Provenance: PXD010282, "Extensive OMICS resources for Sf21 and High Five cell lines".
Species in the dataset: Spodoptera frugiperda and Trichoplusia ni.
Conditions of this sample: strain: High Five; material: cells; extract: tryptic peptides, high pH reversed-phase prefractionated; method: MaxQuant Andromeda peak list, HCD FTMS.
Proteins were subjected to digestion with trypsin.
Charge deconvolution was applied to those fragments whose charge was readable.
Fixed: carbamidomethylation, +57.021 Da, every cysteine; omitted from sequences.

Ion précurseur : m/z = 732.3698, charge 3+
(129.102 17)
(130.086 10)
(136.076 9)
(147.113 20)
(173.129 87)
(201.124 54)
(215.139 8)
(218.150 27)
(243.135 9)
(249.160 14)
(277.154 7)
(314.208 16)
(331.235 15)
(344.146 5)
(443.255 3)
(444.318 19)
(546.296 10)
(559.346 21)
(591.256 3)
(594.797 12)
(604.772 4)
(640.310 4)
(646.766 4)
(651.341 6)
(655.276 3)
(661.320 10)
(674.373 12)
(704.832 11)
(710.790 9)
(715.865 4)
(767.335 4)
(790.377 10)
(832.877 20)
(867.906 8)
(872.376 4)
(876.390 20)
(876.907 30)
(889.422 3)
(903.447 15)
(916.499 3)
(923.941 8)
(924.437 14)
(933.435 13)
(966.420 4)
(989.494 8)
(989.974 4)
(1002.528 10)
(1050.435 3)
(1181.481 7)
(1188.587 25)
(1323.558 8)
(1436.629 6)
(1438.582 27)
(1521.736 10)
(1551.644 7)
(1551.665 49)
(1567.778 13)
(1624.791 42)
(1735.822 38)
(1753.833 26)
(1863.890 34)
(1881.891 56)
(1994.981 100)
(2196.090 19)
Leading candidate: SLLEQGHDRQDELN(deam)DLLAK
Posterior probability: 99%
Other contenders: none
Formula: C92H151N27O35 | Calculated monoisotopic mass: 2194.0866 Da | Cleavages seen: 14 of 18 | Species: Trichoplusia ni | Residues the ladder does not order: S1-L2, D8-D11
Fragment annotation: 147.113 [y1] | 218.150 [y2] | 331.235 [y3] | 444.318 [y4] | 559.346 [y5] | 674.373 [y6] | 916.499 [y8] | 715.865 [y12^2] | 1567.778 [y13] | 1624.791 [y14] | 1881.891 [y16] | 1994.981 [y17] | 201.124 [b2] | 314.208 [b3] | 443.255 [b4] | 640.310 [b11^2] | 704.832 [b12^2] | 1521.736 [b13] | 876.390 [b15^2] | 989.494 [b17^2] | 129.102 [y1-H2O] | 130.086 [y1-NH3] | 1735.822 [y15-NH3] | 1863.890 [y16-H2O] | 923.941 [b16-H2O^2] | 924.437 [b16-NH3^2] | 173.129 [a2] | 215.139 [int. LE-CO] | 243.135 [int. LE] | 344.146 [int. LN(deam)D]